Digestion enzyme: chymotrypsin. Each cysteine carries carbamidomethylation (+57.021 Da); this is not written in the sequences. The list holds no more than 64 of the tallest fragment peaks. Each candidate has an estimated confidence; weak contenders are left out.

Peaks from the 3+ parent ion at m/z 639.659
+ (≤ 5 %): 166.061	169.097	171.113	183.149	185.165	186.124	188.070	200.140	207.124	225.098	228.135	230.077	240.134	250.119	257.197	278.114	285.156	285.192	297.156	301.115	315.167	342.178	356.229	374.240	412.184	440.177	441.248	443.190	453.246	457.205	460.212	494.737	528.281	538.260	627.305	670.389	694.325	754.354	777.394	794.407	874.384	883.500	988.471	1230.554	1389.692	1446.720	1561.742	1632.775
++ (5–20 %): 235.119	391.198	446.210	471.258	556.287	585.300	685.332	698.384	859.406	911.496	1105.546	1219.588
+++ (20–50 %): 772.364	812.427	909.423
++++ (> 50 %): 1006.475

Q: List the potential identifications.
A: KGVADGGINVPHSESRFF, 99%

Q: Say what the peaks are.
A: b2-NH3 (169.097), int. VA (171.113), b2 (186.124), int. IN-CO (200.140), int. PH-CO (207.124), int. HS (225.098), int. IN (228.135), int. DGG (230.077), int. PH (235.119), a3 (257.197), int. GIN (285.156), b3 (285.192), int. ADGG (301.115), int. GGIN (342.178), b4 (356.229), y7-H2O 2+ (446.210), b5-H2O (453.246), b5 (471.258), y8-H2O 2+ (494.737), b6 (528.281), y4 (556.287), b7 (585.300), a8 (670.389), y5 (685.332), int. PHSESR (694.325), b8 (698.384), y6-H2O (754.354), y6 (772.364), b9 (812.427), a10 (883.500), y7 (909.423), b10 (911.496), y8-H2O (988.471), y8 (1006.475), y9 (1105.546), y10 (1219.588), y12 (1389.692), y13 (1446.720), y14 (1561.742), y15 (1632.775)

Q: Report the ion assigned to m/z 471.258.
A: m/z 471.258 is due to b5, that is, the first 5 residues (KGVAD), charge 1+.

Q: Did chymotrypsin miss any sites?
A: Cleavage was missed after F17, for a total of 1.

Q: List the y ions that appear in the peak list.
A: y4, y5, y6, y7, y8, y9, y10, y12, y13, y14 and y15.

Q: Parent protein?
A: Large ribosomal subunit protein uL18 (rpl-5, P49405), residues 163 to 180.